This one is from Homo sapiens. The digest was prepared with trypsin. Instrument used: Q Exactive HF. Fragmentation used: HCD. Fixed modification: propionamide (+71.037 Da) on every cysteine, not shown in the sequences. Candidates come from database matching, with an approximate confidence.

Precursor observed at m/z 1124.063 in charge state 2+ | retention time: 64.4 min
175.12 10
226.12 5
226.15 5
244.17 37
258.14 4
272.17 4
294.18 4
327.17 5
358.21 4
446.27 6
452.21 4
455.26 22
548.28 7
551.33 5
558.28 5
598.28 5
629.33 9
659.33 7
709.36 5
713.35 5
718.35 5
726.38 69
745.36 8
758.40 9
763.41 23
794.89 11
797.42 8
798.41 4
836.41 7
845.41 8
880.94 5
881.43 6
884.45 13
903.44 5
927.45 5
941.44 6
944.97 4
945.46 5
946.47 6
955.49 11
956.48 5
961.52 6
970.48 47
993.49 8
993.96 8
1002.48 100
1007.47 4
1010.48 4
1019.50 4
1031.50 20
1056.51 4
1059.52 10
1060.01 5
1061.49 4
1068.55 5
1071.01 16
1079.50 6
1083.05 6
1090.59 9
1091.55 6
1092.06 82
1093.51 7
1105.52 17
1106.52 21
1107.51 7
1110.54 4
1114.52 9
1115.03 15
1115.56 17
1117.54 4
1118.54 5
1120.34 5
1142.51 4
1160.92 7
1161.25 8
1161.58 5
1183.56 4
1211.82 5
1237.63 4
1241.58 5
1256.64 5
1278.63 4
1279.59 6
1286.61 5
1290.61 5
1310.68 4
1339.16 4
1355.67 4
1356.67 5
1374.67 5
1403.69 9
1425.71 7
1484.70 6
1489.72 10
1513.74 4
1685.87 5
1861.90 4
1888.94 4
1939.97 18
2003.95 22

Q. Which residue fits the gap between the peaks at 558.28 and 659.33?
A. gap=101.05; residue=threonine (T); residue mass=101.05

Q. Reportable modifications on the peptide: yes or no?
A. Yes, cyclisation to pyroglutamate on the N-terminus and oxidation on M11.

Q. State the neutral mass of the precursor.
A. M = (m/z − 1.00728) × 2 = 2246.111 Da.

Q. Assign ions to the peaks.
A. 244.17 y2, 558.28 y5, 659.33 y6, 758.40 y7, 1010.48 y9, 1484.70 y13, 1068.55 y19^2, 551.33 b5, 763.41 b7, 1090.59 b10, 1237.63 b11, 1374.67 b12, 1489.72 b13, 745.36 b13^2, 794.89 b14^2, 845.41 b15^2, 880.94 b16^2, 1888.94 b17, 944.97 b17^2, 2003.95 b18, 1002.48 b18^2, 226.15 y2-H2O, 1059.52 y19-H2O^2, 1060.01 y19-NH3^2, 1310.68 b12-CH4SO, 1356.67 b12-H2O, 1425.71 b13-CH4SO, 836.41 b15-H2O^2, 993.49 b18-H2O^2, 993.96 b18-NH3^2, 1092.06 precursor-CH4SO^2, 1115.56 precursor-NH3^2, 881.43 b16^2 13C

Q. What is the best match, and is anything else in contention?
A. (pyro)-QLVARPDVVEM(ox)HDVTAQDPK
Confidence: 99%
Runners-up: none close